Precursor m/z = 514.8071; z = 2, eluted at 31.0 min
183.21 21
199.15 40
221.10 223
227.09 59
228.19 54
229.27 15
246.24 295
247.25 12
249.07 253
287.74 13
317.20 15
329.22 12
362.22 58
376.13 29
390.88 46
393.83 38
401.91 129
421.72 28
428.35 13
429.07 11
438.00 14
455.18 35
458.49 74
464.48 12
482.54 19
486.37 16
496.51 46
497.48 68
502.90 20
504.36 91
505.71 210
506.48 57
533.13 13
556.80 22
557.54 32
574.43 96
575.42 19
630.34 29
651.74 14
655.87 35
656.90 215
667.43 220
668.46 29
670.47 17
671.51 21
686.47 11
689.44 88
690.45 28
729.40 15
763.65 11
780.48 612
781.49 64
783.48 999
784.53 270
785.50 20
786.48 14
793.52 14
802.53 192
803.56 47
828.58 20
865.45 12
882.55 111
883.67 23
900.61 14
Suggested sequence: ILLDGRDVK 0.90
Mods: none
Chemical formula: C45H81N13O14
Monoisotopic mass: 1027.6026 Da
Share of listed intensity explained: 46%
Neutral mass: 1027.600 Da
Residues the ladder does not order: G5-R6
Assignments:
m/z 199.15: a2+
m/z 227.09: b2+
m/z 246.24: y2+
m/z 401.91: y7++
m/z 458.49: y8++
m/z 505.71: prec-H2O++
m/z 574.43: y5+
m/z 575.42: y5+ isotope
m/z 668.46: b6+
m/z 671.51: y6-H2O+
m/z 689.44: y6+
m/z 690.45: y6+ isotope
m/z 783.48: b7+
m/z 802.53: y7+
m/z 803.56: y7+ isotope
m/z 882.55: b8+
m/z 883.67: b8+ isotope

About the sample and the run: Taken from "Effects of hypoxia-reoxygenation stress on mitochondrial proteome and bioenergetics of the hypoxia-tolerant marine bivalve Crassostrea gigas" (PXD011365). Sample from Magallana gigas. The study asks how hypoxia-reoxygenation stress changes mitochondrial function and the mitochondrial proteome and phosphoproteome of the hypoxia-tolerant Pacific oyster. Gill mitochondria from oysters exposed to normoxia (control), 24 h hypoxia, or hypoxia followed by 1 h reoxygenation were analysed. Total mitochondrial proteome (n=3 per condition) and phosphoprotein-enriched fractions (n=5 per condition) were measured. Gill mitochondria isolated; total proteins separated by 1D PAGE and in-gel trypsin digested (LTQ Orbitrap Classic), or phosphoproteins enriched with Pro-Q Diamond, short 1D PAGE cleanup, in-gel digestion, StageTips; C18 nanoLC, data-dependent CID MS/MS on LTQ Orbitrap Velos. Conditions of this sample: material: gill mitochondria. Proteolysis was carried out with trypsin. Fragmentation = CID. The fragment scans are low resolution (about ±0.5 m/z).